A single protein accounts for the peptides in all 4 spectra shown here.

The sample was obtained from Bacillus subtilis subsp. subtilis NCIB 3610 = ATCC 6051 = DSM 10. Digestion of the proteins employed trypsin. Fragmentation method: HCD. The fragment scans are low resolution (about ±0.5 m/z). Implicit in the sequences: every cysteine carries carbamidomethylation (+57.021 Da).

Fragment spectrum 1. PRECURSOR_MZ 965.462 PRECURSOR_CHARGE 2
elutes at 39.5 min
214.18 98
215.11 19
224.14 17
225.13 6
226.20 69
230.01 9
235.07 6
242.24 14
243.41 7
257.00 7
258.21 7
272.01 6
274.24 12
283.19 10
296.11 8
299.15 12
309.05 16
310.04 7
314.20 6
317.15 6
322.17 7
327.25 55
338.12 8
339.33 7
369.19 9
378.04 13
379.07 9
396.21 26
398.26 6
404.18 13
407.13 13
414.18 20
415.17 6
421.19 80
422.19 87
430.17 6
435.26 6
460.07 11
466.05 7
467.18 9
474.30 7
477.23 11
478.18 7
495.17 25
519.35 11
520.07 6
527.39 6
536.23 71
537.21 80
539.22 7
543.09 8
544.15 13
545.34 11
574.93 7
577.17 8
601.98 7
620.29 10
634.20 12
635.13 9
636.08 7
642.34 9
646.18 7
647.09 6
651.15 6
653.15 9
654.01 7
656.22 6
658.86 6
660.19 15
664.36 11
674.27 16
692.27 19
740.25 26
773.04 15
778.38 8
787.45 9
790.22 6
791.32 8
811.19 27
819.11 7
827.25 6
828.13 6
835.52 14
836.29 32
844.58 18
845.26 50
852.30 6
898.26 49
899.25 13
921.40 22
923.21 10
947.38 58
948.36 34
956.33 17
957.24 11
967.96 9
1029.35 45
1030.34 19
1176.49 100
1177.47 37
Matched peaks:
- 338.12: y2
- 539.22: y4
- 653.15: y5
- 740.25: y6
- 811.19: y7
- 898.26: y8
- 1029.35: y9
- 1176.49: y10
- 845.26: y15^2
- 242.24: b2
- 467.18: b4
- 407.13: y3-H2O
- 224.14: b2-H2O
- 322.17: b3-NH3
- 214.18: a2
- 956.33: p-H2O^2
- 899.25: y8 isotope
- 1030.34: y9 isotope
- 1177.47: y10 isotope
Candidate: QIPQTSVFMSASNNSYR - confident

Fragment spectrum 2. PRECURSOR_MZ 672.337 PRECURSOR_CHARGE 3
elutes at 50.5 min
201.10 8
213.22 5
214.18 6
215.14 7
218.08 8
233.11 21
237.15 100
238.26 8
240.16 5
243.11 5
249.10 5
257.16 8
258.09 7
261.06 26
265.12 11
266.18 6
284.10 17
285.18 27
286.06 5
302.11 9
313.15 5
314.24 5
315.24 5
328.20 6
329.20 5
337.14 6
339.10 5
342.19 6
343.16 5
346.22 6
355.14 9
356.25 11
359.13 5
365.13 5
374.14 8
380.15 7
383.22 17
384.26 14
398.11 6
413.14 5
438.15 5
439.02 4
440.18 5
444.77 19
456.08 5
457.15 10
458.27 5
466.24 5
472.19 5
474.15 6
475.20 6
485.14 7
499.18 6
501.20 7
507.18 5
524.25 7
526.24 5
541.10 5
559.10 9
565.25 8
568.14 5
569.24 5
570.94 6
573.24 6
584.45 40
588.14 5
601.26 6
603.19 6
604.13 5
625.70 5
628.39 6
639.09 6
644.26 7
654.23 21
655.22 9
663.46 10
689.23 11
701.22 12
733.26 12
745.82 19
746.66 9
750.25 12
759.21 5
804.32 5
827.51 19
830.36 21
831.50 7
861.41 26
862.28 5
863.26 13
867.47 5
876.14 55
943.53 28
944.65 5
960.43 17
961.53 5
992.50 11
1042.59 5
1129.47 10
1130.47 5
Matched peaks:
- 218.08: y2
- 346.22: y3
- 474.15: y4
- 603.19: y5
- 302.11: y5^2
- 750.25: y6
- 863.26: y7
- 992.50: y8
- 1129.47: y9
- 565.25: y9^2
- 689.23: y11^2
- 745.82: y12^2
- 827.51: y13^2
- 876.14: y14^2
- 584.45: y14^3
- 265.12: b2
- 201.10: y2-NH3
- 457.15: y4-NH3
- 733.26: y6-NH3
- 507.18: b4-H2O
- 237.15: a2
- 1130.47: y9 isotope
Candidate: TYPYITFHELFEQQAK - confident

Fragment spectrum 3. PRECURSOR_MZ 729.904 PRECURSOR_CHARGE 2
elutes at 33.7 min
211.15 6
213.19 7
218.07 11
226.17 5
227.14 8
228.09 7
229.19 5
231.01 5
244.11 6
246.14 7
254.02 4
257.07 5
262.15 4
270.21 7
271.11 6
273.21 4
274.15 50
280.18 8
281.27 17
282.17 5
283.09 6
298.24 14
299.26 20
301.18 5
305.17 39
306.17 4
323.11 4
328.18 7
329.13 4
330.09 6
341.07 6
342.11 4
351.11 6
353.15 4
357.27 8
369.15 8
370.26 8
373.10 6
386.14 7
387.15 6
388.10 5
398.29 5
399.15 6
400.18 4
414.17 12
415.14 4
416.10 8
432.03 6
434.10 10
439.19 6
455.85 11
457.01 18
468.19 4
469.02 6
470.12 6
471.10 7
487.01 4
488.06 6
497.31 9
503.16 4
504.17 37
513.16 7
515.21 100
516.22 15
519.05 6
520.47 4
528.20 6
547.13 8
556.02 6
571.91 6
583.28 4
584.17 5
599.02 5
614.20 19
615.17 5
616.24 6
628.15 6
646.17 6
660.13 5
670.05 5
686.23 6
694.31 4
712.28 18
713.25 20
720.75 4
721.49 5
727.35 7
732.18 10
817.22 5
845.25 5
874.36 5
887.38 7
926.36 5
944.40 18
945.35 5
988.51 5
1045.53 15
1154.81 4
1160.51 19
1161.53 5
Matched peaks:
- 218.07: y2
- 305.17: y3
- 515.21: y5
- 614.20: y6
- 727.35: y7
- 887.38: y8
- 988.51: y9
- 1045.53: y10
- 1160.51: y11
- 299.26: b3
- 414.17: b4
- 471.10: b5
- 732.18: b7
- 845.25: b8
- 944.40: b9
- 497.31: y5-H2O
- 926.36: b9-H2O
- 386.14: a4
- 415.14: b4 isotope
- 516.22: y5 isotope
- 615.17: y6 isotope
- 945.35: b9 isotope
- 1161.53: y11 isotope
Candidate: GKIDGTCIVPISAK - confident

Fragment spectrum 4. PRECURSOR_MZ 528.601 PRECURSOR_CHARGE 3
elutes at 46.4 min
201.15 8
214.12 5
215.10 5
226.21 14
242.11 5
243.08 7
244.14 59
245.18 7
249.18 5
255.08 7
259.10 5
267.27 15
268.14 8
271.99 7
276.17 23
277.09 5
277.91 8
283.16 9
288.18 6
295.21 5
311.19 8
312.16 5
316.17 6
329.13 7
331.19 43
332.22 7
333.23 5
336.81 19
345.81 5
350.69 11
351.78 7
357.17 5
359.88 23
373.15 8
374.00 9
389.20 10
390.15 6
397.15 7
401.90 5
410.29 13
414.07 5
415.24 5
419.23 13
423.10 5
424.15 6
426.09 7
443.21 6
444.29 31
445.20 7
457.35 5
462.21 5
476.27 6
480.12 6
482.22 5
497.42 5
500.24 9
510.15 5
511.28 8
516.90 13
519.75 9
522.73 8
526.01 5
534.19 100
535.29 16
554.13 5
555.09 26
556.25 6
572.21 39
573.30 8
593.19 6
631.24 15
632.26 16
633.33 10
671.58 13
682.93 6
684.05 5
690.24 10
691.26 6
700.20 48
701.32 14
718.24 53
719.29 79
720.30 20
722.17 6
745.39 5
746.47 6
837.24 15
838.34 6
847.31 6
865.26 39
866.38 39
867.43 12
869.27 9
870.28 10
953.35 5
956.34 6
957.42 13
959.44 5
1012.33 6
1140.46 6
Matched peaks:
- 244.14: y2
- 331.19: y3
- 444.29: y4
- 572.21: y5
- 419.23: b3
- 534.19: b4
- 631.24: b5
- 718.24: b6
- 359.88: b6^2
- 865.26: b7
- 1012.33: b8
- 1140.46: b9
- 516.90: y9-H2O^2
- 255.08: b2-NH3
- 350.69: b6-H2O^2
- 847.31: b7-H2O
- 719.29: b12^2 or y6
- 522.73: p-H2O^3
- 445.20: y4 isotope
- 535.29: b4 isotope
- 573.30: y5 isotope
Candidate: DRFDPSFFQISPK - confident

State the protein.
Polyketide synthase PksJ (pksJ, P40806).